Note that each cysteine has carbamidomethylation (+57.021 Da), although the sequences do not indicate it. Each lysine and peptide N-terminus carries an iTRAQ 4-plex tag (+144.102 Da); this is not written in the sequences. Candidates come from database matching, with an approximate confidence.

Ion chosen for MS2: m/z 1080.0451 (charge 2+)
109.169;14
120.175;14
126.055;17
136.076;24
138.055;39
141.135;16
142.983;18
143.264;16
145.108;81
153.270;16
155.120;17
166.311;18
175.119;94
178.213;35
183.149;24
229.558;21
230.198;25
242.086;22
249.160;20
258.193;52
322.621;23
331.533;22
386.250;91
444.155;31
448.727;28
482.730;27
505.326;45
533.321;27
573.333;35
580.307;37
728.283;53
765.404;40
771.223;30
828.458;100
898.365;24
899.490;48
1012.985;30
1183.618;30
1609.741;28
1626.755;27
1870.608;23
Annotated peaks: 145.108 = cleaved tag; 175.119 = y1; 230.198 = a1; 258.193 = b1; 386.250 = b2; 444.155 = int PGEC; 505.326 = a3; 533.321 = b3; 573.333 = y5; 728.283 = int PGECFH; 828.458 = y8; 899.490 = y9; 1183.618 = y11; 1609.741 = y15-17; 1626.755 = y15
Interpretation: IQFPGECFHAPSAPITSR
How sure: 90%
Modified residues: only the fixed ones
Mass error: +0.2 ppm
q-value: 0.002
Observed mass: 2158.076 Da
Stretches of unproven order: P4-C7, F8-H9, P11-A13, P14-S17

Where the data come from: organism=Mus musculus. Recorded for this sample: material: sperm; itraq mix: Cmtm4 knockout and wild type. The protein sample was treated with trypsin for digestion. Instrument: Q Exactive.